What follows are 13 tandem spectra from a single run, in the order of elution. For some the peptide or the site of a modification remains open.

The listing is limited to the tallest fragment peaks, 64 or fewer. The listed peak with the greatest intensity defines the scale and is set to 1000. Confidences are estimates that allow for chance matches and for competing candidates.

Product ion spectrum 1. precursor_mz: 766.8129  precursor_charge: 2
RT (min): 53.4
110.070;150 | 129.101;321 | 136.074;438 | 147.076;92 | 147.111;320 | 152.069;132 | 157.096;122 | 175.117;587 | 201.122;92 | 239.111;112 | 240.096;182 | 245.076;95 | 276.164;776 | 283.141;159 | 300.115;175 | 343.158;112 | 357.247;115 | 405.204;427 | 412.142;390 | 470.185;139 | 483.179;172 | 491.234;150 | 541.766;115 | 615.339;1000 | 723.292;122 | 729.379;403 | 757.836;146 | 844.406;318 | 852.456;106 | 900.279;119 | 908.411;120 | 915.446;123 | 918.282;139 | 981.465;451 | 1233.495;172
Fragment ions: 175.12 (y(1)), 276.16 (y(2)), 405.20 (y(3)), 615.34 (y(5)), 729.38 (y(6)), 844.41 (y(7)), 981.47 (y(8)), 491.23 (y(8)++), 1233.50 (y(10)), 723.29 (y(12)++), 300.12 (b(3)), 918.28 (b(8)), 900.28 (b(8)-H2O), 157.10 (a(2)), 239.11 (int(TH)), 110.07 (immonium H)
Candidate: SPDC[+47.9847]THDNPLETR, probable
PTMs: trioxidation on C4; Theoretical neutral mass: 1531.6209 Da; Matched intensity: 61%; Source protein: Sodium/potassium-transporting ATPase subunit alpha-3 (Atp1a3, Q6PIC6)

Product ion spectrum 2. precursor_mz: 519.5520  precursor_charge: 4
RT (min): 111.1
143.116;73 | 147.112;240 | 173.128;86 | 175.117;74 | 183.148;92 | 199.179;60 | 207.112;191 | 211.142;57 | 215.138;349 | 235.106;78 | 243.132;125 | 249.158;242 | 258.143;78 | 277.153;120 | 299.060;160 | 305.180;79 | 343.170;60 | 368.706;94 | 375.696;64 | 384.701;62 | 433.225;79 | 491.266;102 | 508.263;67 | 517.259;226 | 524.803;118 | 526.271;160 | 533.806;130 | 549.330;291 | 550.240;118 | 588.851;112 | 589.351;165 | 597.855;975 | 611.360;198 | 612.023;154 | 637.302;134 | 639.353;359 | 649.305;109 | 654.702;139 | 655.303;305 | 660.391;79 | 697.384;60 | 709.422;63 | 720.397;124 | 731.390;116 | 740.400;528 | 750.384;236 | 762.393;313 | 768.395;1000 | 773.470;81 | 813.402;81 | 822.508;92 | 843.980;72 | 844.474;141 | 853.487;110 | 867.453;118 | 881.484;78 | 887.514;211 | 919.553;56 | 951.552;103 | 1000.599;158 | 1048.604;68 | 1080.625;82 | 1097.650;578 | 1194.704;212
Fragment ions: 147.11 (y(1)), 660.39 (y(5)), 773.47 (y(6)), 887.51 (y(7)), 1000.60 (y(8)), 1097.65 (y(9)), 549.33 (y(9)++), 1194.70 (y(10)), 597.86 (y(10)++), 654.70 (y(18)+++), 243.13 (b(2)), 277.15 (b(5)++), 768.40 (b(8)), 384.70 (b(8)++), 881.48 (b(9)), 843.98 (b(16)++), 258.14 (y(2)-H2O), 1080.63 (y(9)-NH3), 588.85 (y(10)-H2O++), 750.38 (b(8)-H2O), 375.70 (b(8)-H2O++), 215.14 (a(2)), 740.40 (a(8)), 853.49 (a(9)), 183.15 (int(LP-CO)), 211.14 (int(LP)), 343.17 (int(EGR)), 709.42 (int(PLNLK[+14.0157]E)), 844.47 (b(16)++ 13C)
Candidate: IEGRPGASLPPLNLK[+14.0157]ELEK, likely or IEGRPGASLPPLNLKE[+14.0157]LEK, unlikely
Localization is not certain.

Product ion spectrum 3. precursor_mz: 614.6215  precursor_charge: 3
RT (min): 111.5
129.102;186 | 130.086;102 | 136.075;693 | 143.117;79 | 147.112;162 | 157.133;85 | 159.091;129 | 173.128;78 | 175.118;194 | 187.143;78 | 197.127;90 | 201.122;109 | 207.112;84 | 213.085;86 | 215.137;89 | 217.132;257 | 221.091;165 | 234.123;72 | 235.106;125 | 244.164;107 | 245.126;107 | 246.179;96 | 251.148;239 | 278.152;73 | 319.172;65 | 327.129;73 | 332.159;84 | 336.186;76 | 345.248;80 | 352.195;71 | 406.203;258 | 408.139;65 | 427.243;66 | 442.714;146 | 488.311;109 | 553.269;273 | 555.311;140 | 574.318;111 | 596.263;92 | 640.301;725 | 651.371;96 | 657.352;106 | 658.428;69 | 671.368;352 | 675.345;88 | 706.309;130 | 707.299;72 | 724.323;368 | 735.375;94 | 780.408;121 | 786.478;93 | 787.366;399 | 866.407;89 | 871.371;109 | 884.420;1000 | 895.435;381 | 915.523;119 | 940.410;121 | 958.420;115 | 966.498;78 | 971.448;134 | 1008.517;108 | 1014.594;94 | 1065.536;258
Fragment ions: 175.12 (y(1)), 319.17 (y(3)), 406.20 (y(4)), 553.27 (y(5)), 640.30 (y(6)), 787.37 (y(7)), 884.42 (y(8)), 442.71 (y(8)++), 971.45 (y(9)), 251.15 (b(2)), 352.20 (b(3)), 596.26 (b(5)), 724.32 (b(6)), 958.42 (b(8)), 866.41 (y(8)-H2O), 706.31 (b(6)-H2O), 707.30 (b(6)-NH3), 940.41 (b(8)-H2O), 207.11 (int(FS-CO)), 217.13 (int(PF-CO)), 235.11 (int(FS)), 245.13 (int(PF)), 332.16 (int(FSP))
Candidate: LHTQ[+0.9840]DQFSPFSFSSGR, probable or LHTQDQ[+0.9840]FSPFSFSSGR, unlikely
Localization is not certain.
PTMs: deamidation on Q4; Theoretical neutral mass: 1840.8380 Da; Matched intensity: 49%; Source protein: Methylcrotonoyl-CoA carboxylase subunit alpha, mitochondrial (Mccc1, Q99MR8)

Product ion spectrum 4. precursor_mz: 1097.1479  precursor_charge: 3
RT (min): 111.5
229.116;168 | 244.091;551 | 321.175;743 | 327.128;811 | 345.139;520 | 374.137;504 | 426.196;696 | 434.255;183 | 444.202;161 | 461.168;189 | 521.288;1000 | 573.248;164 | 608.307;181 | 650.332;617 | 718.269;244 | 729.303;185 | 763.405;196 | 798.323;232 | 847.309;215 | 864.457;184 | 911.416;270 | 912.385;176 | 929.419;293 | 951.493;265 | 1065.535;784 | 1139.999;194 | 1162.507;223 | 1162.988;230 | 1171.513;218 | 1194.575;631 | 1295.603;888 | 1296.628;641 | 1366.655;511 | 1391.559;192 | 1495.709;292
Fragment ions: 321.18 (y(3)), 434.26 (y(4)), 521.29 (y(5)), 650.33 (y(6)), 763.41 (y(7)), 864.46 (y(8)), 951.49 (y(9)), 1065.54 (y(10)), 1194.58 (y(11)), 1295.60 (y(12)), 1366.66 (y(13)), 1495.71 (y(14)), 1171.51 (y(21)++), 244.09 (b(2)), 345.14 (b(3)), 444.20 (b(4)), 573.25 (b(5)), 1162.51 (y(21)-H2O++), 1162.99 (y(21)-NH3++), 327.13 (b(3)-H2O), 426.20 (b(4)-H2O), 729.30 (b(7)-H2O), 929.42 (b(9)-H2O), 229.12 (int(VE)), 374.14 (int(PM[+15.9949]E)), 461.17 (int(PM[+15.9949]ES)), 718.27 (int(PM[+15.9949]ESQE))
Candidate: DQTVESSSLPM[+15.9949]ESQEEEATENSTLESLSSK selected as M+1, likely or DQTVESSSLPM[+15.9949]ESQ[+0.9840]EEEATENSTLESLSSK, unlikely
A deamidated peptide is hard to tell from a heavier isotope of the unmodified one.
Source protein: Metabotropic glycine receptor (Gpr158, Q8C419)

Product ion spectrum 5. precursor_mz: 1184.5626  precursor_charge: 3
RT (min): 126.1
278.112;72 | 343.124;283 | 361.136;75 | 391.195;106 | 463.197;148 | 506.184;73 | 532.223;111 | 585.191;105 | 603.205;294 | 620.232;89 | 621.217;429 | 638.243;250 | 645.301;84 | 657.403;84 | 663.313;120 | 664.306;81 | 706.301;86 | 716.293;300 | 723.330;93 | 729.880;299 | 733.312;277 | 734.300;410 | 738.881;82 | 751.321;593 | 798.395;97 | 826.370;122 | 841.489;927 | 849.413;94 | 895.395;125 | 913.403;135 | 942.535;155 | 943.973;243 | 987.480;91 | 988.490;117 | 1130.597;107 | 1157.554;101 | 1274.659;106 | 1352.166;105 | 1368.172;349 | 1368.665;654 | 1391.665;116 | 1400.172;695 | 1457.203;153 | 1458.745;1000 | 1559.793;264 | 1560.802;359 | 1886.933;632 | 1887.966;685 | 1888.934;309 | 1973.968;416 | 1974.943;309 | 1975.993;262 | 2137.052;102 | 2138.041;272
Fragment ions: 657.40 (y(6)), 841.49 (y(8)), 942.54 (y(9)), 1130.60 (y(11)), 1274.66 (y(13)), 1458.75 (y(15)), 729.88 (y(15)++), 1559.79 (y(16)), 1886.93 (y(19)), 943.97 (y(19)++), 1973.97 (y(20)), 987.48 (y(20)++), 2137.05 (y(21)), 1400.17 (y(27)++), 361.14 (b(4)), 638.24 (b(6)), 751.32 (b(7)), 1368.17 (y(27)-CH4SO++), 1391.67 (y(27)-NH3++), 343.12 (b(4)-H2O), 506.18 (b(5)-H2O), 620.23 (b(6)-H2O), 621.22 (b(6)-NH3), 733.31 (b(7)-H2O), 734.30 (b(7)-NH3), 723.33 (a(7)), 278.11 (int(YN)), 391.20 (int(YNL)), 463.20 (int(PAFM[+15.9949])), 663.31 (int(PAFM[+15.9949]SL)), 1368.67 (y(27)-CH4SO++ 13C), 1560.80 (y(16) 13C), 2138.04 (y(21) 13C)
Candidate: SGSEYNLPAFM[+15.9949]SLYSPTETPSGSSTTPSSGRPLK selected as M+2, probable
PTMs: oxidation on M11; Theoretical neutral mass: 3548.6617 Da; Matched intensity: 72%; Source protein: Protein bassoon (Bsn, O88737)

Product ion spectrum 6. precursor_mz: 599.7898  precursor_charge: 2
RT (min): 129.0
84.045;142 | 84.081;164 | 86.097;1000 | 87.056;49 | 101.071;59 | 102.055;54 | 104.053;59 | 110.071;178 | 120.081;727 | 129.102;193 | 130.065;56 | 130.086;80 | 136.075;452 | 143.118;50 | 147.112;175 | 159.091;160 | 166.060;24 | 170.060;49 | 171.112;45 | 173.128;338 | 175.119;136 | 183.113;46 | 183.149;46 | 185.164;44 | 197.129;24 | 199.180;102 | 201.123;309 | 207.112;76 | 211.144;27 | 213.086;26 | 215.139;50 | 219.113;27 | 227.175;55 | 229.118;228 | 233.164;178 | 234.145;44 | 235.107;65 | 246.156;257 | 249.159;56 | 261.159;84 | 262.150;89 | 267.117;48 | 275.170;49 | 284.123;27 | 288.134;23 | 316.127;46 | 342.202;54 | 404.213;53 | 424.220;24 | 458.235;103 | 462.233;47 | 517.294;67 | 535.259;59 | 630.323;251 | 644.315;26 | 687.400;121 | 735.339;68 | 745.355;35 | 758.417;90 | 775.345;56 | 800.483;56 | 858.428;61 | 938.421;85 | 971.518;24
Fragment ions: 175.12 (y(1)), 246.16 (y(2)), 458.24 (y(4)), 644.32 (y(5)), 938.42 (y(7)), 261.16 (b(2)), 424.22 (b(3)), 233.16 (a(2)), 213.09 (int(PN[+0.9840])), 284.12 (int(PN[+0.9840]A)), 86.10 (immonium L/I), 104.05 (immonium M), 120.08 (immonium F), 136.08 (immonium Y), 159.09 (immonium W)
Candidate: FLYMWPN[+0.9840]AR, likely

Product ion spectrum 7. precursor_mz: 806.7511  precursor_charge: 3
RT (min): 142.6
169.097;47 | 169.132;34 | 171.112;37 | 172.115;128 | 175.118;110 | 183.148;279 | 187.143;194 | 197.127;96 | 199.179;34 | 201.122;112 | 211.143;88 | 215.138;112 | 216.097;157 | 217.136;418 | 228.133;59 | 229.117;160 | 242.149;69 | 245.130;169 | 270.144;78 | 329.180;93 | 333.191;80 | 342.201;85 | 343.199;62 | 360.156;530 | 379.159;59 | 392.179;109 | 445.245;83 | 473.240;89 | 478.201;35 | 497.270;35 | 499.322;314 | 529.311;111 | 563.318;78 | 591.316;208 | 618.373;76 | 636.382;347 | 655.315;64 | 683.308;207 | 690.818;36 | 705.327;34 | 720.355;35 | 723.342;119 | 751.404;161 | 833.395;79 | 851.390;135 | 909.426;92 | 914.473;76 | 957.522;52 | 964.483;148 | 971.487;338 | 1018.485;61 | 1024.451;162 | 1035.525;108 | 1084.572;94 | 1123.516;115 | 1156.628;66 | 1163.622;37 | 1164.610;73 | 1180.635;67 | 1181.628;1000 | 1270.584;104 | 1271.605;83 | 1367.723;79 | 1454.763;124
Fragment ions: 499.32 (y(5)), 636.38 (y(6)), 751.40 (y(7)), 914.47 (y(8)), 971.49 (y(9)), 1084.57 (y(10)), 1181.63 (y(11)), 591.32 (y(11)++), 1367.72 (y(13)), 1454.76 (y(14)), 245.13 (b(2)), 360.16 (b(3)), 473.24 (b(4)), 723.34 (b(6)), 851.39 (b(7)), 964.48 (b(8)), 201.12 (y(2)-NH3), 1164.61 (y(11)-NH3), 705.33 (b(6)-H2O), 217.14 (a(2)), 445.25 (a(4)), 169.10 (int(PA)), 169.13 (int(VP-CO)), 171.11 (int(IG)), 183.15 (int(PI-CO)), 197.13 (int(VP)), 211.14 (int(PI)), 216.10 (int(SQ)), 229.12 (int(LD)), 242.15 (int(QI)), 329.18 (int(SQI)), 342.20 (int(LDL)), 379.16 (int(YSQ)), 392.18 (int(DLY)), 683.31 (int(PIGYN[+0.9840]H))
Candidate: MLDLYSQISSVPIGYN[+0.9840]HPALAK, confident
PTMs: deamidation on N16; Theoretical neutral mass: 2417.2301 Da; Matched intensity: 72%; Source protein: 4-aminobutyrate aminotransferase, mitochondrial (Abat, P61922)

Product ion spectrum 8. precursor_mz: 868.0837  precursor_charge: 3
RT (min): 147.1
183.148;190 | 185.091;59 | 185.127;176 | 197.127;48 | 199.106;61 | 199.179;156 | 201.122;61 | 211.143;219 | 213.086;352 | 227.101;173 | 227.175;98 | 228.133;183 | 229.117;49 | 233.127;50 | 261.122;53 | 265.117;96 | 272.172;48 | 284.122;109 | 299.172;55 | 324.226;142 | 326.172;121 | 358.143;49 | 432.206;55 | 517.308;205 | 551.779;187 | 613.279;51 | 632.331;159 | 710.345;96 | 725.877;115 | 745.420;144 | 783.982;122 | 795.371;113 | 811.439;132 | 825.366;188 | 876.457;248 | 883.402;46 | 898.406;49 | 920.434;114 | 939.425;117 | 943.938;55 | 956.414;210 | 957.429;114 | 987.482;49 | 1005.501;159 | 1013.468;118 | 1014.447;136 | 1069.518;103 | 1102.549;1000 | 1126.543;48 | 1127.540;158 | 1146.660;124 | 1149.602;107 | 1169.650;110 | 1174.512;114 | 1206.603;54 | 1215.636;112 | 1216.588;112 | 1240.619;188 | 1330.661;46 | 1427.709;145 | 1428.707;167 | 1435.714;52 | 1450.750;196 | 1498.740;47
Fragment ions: 517.31 (y(5)), 632.33 (y(6)), 745.42 (y(7)), 876.46 (y(8)), 1005.50 (y(9)), 1102.55 (y(10)), 551.78 (y(10)++), 1215.64 (y(11)), 1330.66 (y(12)), 1427.71 (y(13)), 1498.74 (y(14)), 1174.51 (b(10)), 987.48 (y(9)-H2O), 284.12 (b(4)-NH3++), 265.12 (a(2)), 326.17 (int(PDL)), 358.14 (int(PEM)), 1428.71 (y(13) 13C)
Candidate: EYYKN[+0.9840]GTVM[+15.9949]APDLPEMLDLAGTR selected as M+1, likely or EYYKNGTVM[+15.9949]APDLPEMLDLAGTR selected as M+2, unlikely
A deamidated peptide is hard to tell from a heavier isotope of the unmodified one.
Source protein: Microtubule-associated protein 2 (Map2, P20357)

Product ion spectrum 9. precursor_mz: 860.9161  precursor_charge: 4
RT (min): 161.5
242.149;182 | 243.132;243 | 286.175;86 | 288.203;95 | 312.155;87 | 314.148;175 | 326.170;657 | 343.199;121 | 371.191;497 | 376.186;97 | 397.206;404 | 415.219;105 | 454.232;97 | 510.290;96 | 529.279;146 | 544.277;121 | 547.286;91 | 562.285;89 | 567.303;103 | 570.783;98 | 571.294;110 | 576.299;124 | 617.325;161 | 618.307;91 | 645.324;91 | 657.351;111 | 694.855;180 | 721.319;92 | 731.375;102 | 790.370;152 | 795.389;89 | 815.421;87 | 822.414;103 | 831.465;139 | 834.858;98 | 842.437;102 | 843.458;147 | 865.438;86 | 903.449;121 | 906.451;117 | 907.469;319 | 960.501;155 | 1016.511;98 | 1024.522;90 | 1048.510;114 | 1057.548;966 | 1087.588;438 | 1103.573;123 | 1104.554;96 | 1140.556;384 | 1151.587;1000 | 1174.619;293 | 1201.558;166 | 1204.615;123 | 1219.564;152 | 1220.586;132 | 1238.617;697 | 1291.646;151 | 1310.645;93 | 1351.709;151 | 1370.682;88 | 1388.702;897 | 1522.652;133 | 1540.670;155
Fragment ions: 288.20 (y(2)), 617.33 (y(5)), 960.50 (y(8)), 1057.55 (y(9)), 529.28 (y(9)++), 1204.62 (y(10)), 1291.65 (y(11)), 1388.70 (y(12)), 694.86 (y(12)++), 1540.67 (b(15)), 1370.68 (y(12)-H2O), 1522.65 (b(15)-H2O), 286.18 (int(TLA)), 326.17 (int(PLD)), 397.21 (int(PLDA)), 415.22 (int(ETLA)), 510.29 (int(PLDAL))
Candidate: SSM[+15.9949]PAGSVTHYGYSVPLDALPSFPETLAEELR selected as M+3, likely or SSMPAGSVTH[+15.9949]YGYSVPLDALPSFPETLAEELR selected as M+3, unlikely
Localization is not certain.
Source protein: Huntingtin-associated protein 1 (Hap1, O35668)

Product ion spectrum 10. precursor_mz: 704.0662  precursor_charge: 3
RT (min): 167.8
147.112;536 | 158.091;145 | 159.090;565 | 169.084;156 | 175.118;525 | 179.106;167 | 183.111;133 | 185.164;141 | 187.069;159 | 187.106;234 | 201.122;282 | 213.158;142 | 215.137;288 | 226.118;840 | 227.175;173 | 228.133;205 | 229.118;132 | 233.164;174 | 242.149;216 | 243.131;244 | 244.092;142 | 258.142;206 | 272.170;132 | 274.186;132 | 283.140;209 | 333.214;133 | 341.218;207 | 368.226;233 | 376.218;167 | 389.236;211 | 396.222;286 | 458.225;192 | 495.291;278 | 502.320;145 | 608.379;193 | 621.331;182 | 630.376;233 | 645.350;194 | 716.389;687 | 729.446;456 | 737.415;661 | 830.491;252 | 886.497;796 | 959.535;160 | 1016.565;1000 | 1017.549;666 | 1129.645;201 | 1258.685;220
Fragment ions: 147.11 (y(1)), 389.24 (y(3)), 502.32 (y(4)), 630.38 (y(5)), 729.45 (y(6)), 830.49 (y(7)), 959.54 (y(8)), 1016.57 (y(9)), 1129.65 (y(10)), 1258.69 (y(11)), 258.14 (y(2)-H2O), 226.12 (b(3)-H2O), 621.33 (b(7)-H2O), 283.14 (int(PQG)), 341.22 (int(VQI)), 396.22 (int(PQGL)), 495.29 (int(PQGLV))
Candidate: GSVPQGLVLEIGETVQILEK selected as M+1, confident
PTMs: none; Theoretical neutral mass: 2108.1729 Da; Matched intensity: 40%; Source protein: Dedicator of cytokinesis protein 3 (Dock3, Q8CIQ7)

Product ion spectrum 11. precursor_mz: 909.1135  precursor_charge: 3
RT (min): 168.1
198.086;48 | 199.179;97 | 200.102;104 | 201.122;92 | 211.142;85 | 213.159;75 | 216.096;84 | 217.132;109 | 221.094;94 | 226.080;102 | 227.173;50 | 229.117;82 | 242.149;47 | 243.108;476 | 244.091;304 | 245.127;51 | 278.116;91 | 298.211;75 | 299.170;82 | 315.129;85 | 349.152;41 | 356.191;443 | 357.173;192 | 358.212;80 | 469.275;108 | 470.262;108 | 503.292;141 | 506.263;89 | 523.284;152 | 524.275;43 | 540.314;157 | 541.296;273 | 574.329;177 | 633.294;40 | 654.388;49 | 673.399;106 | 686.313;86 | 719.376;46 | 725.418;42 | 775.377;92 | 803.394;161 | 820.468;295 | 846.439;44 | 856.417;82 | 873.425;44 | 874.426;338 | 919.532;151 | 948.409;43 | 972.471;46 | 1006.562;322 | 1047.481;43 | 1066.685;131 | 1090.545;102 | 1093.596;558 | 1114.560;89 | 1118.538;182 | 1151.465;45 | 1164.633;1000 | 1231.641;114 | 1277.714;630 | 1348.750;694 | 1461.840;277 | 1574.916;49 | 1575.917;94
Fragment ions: 221.09 (y(2)), 278.12 (y(3)), 349.15 (y(4)), 633.29 (b(6)), 803.39 (b(8)), 874.43 (b(9)), 1118.54 (b(11)), 1231.64 (b(12)), 856.42 (b(9)-H2O), 846.44 (a(9))
Candidate: VSM[+15.9949]ELGGLAPFIVFDSANVDQAVAGAM, probable
PTMs: oxidation on M3; Theoretical neutral mass: 2724.3139 Da; Matched intensity: 12%; Source protein: Succinate-semialdehyde dehydrogenase, mitochondrial (Aldh5a1, Q8BWF0)

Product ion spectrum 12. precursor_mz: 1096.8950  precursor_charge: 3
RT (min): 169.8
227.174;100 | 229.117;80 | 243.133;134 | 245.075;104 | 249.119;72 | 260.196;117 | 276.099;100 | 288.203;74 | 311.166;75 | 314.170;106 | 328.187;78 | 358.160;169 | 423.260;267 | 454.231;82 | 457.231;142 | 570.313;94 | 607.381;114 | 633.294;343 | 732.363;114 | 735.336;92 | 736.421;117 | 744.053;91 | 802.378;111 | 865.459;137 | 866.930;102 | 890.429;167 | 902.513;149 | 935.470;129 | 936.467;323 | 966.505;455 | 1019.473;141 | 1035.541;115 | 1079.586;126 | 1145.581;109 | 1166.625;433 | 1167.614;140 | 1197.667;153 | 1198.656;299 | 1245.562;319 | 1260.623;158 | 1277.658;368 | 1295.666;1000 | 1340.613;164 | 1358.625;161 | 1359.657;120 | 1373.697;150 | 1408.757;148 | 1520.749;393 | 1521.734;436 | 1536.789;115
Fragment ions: 260.20 (y(2)), 423.26 (y(3)), 865.46 (y(14)++), 328.19 (b(3)), 457.23 (b(4)), 570.31 (b(5))
Candidate: VLDEITLC[+57.0215]RTDLEIQYETLSEELTYLK selected as M+1, possible

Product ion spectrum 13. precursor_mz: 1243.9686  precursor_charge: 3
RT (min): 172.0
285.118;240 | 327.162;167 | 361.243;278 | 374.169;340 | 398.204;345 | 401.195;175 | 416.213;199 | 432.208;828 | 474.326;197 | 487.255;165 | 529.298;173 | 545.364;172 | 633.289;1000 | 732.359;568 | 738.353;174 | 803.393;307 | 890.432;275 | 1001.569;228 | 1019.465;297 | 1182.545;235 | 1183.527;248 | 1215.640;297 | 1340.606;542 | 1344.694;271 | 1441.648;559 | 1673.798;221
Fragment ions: 361.24 (y(3)), 474.33 (y(4)), 545.36 (y(5)), 1001.57 (y(9)), 1215.64 (y(11)), 1344.69 (y(12)), 1673.80 (y(15)), 416.21 (b(4)), 529.30 (b(5)), 285.12 (b(3)-H2O), 398.20 (b(4)-H2O)
Candidate: NTSILPIEEEGFPLLSAELEEAEDVQQEAALLTK selected as M+3, probable
PTMs: none; Theoretical neutral mass: 3725.8775 Da; Matched intensity: 31%; Source protein: Multiple PDZ domain protein (Mpdz, Q8VBX6)

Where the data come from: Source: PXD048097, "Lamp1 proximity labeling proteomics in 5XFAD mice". Biological source: Mus musculus. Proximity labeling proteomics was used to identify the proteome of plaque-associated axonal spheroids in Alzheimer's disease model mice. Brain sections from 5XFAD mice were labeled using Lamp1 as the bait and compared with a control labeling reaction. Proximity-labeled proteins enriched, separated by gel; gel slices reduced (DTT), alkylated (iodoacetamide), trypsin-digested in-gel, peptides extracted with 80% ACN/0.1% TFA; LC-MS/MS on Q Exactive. Sample conditions: treatment: proximity labeling with Lamp1 bait. enzyme=trypsin. Setup: Q Exactive, HCD.